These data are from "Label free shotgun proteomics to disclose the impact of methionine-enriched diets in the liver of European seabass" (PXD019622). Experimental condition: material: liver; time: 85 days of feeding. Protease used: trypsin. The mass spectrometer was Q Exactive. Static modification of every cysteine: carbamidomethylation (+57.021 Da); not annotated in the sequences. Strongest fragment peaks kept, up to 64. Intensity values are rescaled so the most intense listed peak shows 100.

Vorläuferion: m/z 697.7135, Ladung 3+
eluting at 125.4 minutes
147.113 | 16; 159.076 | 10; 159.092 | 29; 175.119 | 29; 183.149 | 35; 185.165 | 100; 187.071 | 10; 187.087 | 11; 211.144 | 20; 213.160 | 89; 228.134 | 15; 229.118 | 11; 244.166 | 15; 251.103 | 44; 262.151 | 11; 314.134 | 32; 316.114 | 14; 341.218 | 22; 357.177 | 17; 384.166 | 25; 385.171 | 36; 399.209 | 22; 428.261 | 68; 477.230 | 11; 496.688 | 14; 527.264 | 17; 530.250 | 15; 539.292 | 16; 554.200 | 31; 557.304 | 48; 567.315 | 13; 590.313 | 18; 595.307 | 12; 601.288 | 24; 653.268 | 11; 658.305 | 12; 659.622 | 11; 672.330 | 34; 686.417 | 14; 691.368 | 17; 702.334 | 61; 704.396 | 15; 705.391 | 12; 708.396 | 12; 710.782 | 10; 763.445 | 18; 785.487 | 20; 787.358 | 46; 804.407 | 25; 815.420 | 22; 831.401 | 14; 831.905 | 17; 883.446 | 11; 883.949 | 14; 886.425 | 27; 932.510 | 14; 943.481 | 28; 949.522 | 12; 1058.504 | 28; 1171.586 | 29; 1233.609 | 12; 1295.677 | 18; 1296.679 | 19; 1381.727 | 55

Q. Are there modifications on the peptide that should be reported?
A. The answer is no.

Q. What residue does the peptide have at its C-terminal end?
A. That is arginine (R).

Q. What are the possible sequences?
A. IVLPTDAPILDQITAMHSR
Reliability: 99%

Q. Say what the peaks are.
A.
m/z 175.119: y1
m/z 262.151: y2
m/z 399.209: y3
m/z 530.250: y4
m/z 601.288: y5
m/z 702.334: y6
m/z 815.420: y7
m/z 943.481: y8
m/z 1058.504: y9
m/z 1171.586: y10
m/z 1381.727: y12
m/z 691.368: y12++
m/z 883.446: y16++
m/z 213.160: b2
m/z 185.165: a2
m/z 314.134: int. PTD
m/z 357.177: int. LDQ
m/z 385.171: int. PTDA
m/z 567.315: int. PILDQ
m/z 595.307: int. PTDAPI
m/z 883.949: y16++ 13C

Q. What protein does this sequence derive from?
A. Beta-ureidopropionase (upb1, A0A8C4EA78), residues 81 to 99.

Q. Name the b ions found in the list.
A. b2.

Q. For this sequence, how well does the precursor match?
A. By calculation the m/z is 697.7137, which means an error of -0.4 ppm.

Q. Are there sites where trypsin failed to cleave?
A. Zero.